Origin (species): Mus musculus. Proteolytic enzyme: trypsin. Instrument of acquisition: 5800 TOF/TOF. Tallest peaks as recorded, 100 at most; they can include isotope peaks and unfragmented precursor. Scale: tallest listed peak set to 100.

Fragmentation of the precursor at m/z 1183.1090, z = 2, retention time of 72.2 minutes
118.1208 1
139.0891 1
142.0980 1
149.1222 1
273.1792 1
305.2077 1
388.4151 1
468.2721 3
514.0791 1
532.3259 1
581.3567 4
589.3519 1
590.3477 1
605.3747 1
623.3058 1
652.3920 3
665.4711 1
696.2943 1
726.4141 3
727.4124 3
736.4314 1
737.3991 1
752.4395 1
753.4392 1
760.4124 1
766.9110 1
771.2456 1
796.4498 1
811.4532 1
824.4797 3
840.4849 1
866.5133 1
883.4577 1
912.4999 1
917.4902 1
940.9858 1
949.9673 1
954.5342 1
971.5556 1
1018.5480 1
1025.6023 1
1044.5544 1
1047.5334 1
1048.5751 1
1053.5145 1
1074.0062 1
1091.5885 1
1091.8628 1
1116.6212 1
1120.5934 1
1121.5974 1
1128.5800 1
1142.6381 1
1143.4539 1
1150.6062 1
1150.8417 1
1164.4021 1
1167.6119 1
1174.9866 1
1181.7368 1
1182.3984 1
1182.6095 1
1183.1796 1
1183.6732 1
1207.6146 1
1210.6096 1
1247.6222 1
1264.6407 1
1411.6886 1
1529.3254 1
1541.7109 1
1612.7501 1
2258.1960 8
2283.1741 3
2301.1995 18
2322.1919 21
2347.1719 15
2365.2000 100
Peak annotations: 2365.20 -> prec | 581.36 -> b(2) | 824.48 -> b(5) | 468.27 -> b(1) | 726.41 -> y(6) | 652.39 -> b(3) | 1091.59 -> y(9) | 589.35 -> y(5) | 753.44 -> b(4) | 118.12 -> tag reporter | 954.53 -> y(8) | 1047.53 -> b(16)²⁺ | 1411.69 -> b(10) | 1612.75 -> y(14) | 1541.71 -> y(13) | 532.33 -> y(4)
Best match: [iTRAQ8plex]-YLATASTM[Oxidation]DHAR[Deamidated]HGFLPR (30%); else [iTRAQ8plex]-YLATASTM[Oxidation]DHARHGFLPR with an M+1 precursor (5%)
Measured neutral mass: 2364.203 Da